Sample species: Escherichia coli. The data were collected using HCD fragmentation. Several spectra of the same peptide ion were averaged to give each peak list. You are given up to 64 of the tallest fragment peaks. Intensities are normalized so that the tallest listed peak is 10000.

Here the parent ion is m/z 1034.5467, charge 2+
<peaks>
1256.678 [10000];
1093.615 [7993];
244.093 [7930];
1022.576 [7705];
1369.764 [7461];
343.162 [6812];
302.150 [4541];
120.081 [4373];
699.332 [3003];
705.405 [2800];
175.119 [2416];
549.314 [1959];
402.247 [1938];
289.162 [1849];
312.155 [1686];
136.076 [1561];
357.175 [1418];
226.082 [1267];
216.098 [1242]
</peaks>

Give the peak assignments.
120.081 is imm. F | 136.076 is imm. Y | 175.119 is y(1) | 216.098 is a(2) | 226.082 is b(2)-H2O | 244.093 is b(2) | 289.162 is y(3) | 343.162 is b(3) | 357.175 is internal ENL | 402.247 is y(4) | 549.314 is y(5) | 699.332 is b(6) | 705.405 is y(7) | 1022.576 is y(10) | 1093.615 is y(11) | 1256.678 is y(12) | 1369.764 is y(13)

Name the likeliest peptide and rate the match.
NEVENLLYAGFLGVFLGGR
Est. probability: 99%
Alternative assignments: -

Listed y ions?
y1, y3, y4, y5, y7, y10, y11, y12 and y13.

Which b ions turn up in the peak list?
b2, b3 and b6.